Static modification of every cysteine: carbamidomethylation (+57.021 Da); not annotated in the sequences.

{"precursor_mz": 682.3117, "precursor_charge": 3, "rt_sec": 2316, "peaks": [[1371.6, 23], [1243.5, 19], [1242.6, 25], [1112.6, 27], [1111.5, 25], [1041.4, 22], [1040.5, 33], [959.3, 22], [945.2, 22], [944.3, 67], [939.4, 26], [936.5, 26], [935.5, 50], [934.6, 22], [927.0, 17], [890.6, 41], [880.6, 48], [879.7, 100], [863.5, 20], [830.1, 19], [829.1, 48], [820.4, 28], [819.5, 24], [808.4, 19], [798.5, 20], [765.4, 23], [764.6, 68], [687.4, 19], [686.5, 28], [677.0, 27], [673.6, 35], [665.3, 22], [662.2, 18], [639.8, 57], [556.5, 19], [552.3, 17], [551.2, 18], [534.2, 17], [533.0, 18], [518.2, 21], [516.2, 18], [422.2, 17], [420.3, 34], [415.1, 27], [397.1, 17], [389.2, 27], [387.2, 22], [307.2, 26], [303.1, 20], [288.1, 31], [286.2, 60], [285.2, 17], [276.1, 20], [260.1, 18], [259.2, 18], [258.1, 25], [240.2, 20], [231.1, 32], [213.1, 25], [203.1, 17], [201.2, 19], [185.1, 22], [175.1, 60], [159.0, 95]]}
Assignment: SAETEK[Formyl]EMATMKEEFQK
ID confidence: high, 90%
Close rivals: none
PTMs: formylation on K6
Elemental formula: C85H137N21O33S2
Monoisotopic mass: 2043.9129 Da
Error: +0.2 ppm
Precursor neutral mass: 2043.913 Da
Labelled peaks: 159.0 b2; 258.1 y2-NH3; 276.1 y4++; 288.1 b3; 389.2 b4; 415.1 y10+++; 422.2 y3; 518.2 b5; 551.2 y4; 556.5 y9++; 662.2 y5-H2O; 686.5 y11++; 764.6 y12++; 808.4 y6; 829.1 y13++; 879.7 y14++; 939.4 y7; 944.3 y15++; 1040.5 y8; 1041.4 y8 isotope; 1111.5 y9; 1242.6 y10; 1243.5 y10 isotope; 1371.6 y11

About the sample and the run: The biological material was derived from Homo sapiens. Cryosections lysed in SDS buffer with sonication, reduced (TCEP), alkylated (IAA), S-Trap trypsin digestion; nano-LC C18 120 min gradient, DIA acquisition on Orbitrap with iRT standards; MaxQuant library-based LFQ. The sample: material: skeletal muscle biopsy; clinical group: healthy (no neuromuscular disorder); extract: whole tissue protein lysate, tryptic digest. Cleavage enzyme: trypsin. Data were collected with HCD fragmentation on Orbitrap Fusion Lumos. Fragment m/z values are accurate only to about 0.5.